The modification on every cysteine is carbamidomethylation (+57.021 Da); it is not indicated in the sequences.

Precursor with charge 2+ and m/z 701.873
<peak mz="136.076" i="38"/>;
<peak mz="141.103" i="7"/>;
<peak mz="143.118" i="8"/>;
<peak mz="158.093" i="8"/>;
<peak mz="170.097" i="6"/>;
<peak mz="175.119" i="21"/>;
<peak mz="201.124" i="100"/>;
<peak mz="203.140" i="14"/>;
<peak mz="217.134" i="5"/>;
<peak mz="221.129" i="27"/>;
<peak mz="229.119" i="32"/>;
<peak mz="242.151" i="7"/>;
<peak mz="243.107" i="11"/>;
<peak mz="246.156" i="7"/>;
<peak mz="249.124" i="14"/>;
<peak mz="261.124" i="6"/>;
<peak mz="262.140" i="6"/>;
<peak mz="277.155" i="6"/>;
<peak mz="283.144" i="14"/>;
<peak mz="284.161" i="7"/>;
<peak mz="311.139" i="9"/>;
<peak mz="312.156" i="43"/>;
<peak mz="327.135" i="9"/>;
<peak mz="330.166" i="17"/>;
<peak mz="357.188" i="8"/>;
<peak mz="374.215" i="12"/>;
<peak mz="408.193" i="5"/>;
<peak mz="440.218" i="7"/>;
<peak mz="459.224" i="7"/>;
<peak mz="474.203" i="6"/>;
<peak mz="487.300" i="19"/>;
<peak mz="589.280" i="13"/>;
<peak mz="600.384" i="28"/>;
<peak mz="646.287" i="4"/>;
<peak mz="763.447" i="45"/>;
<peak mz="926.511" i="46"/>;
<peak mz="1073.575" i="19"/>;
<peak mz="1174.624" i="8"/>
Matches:
#1 DLTFYYLIQAR	99%
Mods: none
Formula: C67H99N15O18
Explained intensity: 86%
Backbone bonds with an ion: 9 of 10
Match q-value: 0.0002
Protein match: Pregnancy zone protein (LOC100061763, F6REX3)
Organism: Equus caballus
Neutral mass: 1401.731 Da
Order taken from the database: D1-L2
Ion assignments: 136.076 immonium Y, 158.093 y1-NH3+, 175.119 y1+, 201.124 a2+, 221.129 internal TF-CO, 229.119 b2+, 242.151 internal IQ, 246.156 y2+, 249.124 internal TF, 277.155 internal YL, 283.144 internal FY-CO, 311.139 internal FY, 312.156 b3-H2O+, 327.135 internal YY, 330.166 b3+, 357.188 y3-NH3+, 374.215 y3+, 440.218 internal YYL, 459.224 b4-H2O+, 474.203 internal FYY, 487.300 y4+, 600.384 y5+, 763.447 y6+, 926.511 y7+, 1073.575 y8+, 1174.624 y9+

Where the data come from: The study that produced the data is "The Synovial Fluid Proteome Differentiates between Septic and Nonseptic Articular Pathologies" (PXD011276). The origin of the sample is Equus caballus. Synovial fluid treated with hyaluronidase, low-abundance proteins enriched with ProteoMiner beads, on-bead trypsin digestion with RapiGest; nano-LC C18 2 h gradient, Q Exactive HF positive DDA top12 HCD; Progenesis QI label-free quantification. Sample details: material: synovial fluid; health: osteochondrosis; extract: ProteoMiner low-abundance protein enrichment, on-bead tryptic digest. Proteins were digested with trypsin.